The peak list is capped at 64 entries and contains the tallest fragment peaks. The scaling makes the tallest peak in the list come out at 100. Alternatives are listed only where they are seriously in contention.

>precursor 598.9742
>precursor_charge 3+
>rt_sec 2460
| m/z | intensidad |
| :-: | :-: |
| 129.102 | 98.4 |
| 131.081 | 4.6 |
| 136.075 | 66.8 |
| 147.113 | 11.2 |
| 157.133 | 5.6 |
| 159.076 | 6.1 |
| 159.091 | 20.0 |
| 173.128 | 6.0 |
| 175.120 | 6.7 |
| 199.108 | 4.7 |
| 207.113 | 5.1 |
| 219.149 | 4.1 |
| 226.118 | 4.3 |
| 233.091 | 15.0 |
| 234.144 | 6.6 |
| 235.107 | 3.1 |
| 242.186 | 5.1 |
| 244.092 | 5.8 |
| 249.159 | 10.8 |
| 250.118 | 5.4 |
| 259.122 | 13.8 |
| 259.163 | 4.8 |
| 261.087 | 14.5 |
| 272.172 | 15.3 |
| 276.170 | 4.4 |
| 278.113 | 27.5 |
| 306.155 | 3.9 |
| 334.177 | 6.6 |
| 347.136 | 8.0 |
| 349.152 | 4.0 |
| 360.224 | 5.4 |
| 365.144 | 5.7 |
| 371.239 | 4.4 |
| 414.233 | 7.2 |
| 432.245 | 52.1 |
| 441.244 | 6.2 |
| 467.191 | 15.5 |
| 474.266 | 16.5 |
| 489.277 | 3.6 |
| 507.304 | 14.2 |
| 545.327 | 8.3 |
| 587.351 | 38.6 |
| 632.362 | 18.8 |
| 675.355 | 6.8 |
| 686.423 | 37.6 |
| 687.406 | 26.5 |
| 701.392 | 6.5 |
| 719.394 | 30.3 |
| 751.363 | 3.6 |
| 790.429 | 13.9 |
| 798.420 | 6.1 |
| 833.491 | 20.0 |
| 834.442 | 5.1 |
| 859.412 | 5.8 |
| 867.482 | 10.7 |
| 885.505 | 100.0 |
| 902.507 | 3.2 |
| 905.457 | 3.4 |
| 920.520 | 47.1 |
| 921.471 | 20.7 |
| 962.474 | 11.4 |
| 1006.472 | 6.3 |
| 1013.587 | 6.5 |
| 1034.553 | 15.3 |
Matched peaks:
  129.10 y1-H2O
  147.11 y1
  159.09 y3-H2O++
  234.14 y2
  244.09 internal-AGD
  276.17 b2
  414.23 y4-H2O
  432.25 y4
  489.28 b4
  545.33 y5
  632.36 y6
  675.36 b5
  701.39 y7-H2O
  719.39 y7
  751.36 y15-H2O++
  790.43 y8
  905.46 y9
  962.47 y10
Peptide matches:
* FKNVWSAGDASSLPTSK, near certain, 99%
PTMs: none
Formula: C80H123N21O26
Intensity explained: 32%
Cleavages seen: 12 of 16
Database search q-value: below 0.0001
Protein's organism: Sordaria macrospora
Residues whose order the peaks leave open: F1-K2, N3-V4, S6-A7, P14-T15
Looks chimeric with: YNSFVLNNVK (2+), giving b2 278.11, y3 360.22, b3 365.14, y4 474.27, y5 587.35, y6 686.42, y7 833.49, y8 920.52

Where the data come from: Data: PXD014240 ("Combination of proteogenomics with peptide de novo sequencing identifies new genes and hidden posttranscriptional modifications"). The biological source of the sample is Sordaria macrospora. Experimental condition: strain: R19027 (wild type); genotype: wild type; genome: PRJNA391581; material: mycelium; time: 7 days; medium: BMM liquid medium; method: trypsin digestion, pH 8. Proteins were digested with trypsin.